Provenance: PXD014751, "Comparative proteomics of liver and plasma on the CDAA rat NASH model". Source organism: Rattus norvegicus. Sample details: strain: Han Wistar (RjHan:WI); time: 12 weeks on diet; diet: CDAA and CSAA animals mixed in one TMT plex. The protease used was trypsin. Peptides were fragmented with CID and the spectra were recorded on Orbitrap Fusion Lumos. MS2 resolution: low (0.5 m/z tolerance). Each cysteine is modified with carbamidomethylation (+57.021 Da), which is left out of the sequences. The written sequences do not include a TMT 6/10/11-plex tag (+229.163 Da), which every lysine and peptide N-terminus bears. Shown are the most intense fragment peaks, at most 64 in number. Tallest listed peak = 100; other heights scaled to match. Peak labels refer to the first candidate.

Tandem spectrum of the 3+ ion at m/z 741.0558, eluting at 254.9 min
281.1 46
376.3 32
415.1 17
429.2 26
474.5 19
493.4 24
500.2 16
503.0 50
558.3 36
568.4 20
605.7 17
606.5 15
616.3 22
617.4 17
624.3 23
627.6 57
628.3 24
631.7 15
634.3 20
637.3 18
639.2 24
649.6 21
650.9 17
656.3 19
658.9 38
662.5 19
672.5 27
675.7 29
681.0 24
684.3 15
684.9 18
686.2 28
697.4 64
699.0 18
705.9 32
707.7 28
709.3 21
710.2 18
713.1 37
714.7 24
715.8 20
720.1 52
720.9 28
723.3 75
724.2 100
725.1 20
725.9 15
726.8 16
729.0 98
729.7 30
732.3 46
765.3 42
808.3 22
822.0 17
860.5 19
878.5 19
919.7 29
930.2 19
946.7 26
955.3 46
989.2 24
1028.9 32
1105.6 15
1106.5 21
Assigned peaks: 765.3 = y7, 878.5 = y8, 1106.5 = y10, 558.3 = b9++, 672.5 = b11++, 729.0 = b12++, 919.7 = b16++, 955.3 = b17++, 1028.9 = b18++, 860.5 = y8-H2O, 720.1 = b12-H2O++
Likeliest peptide: GIETGAEDIDILPNGLAFF
Confidence: tentative, 60%
Also possible: none in contention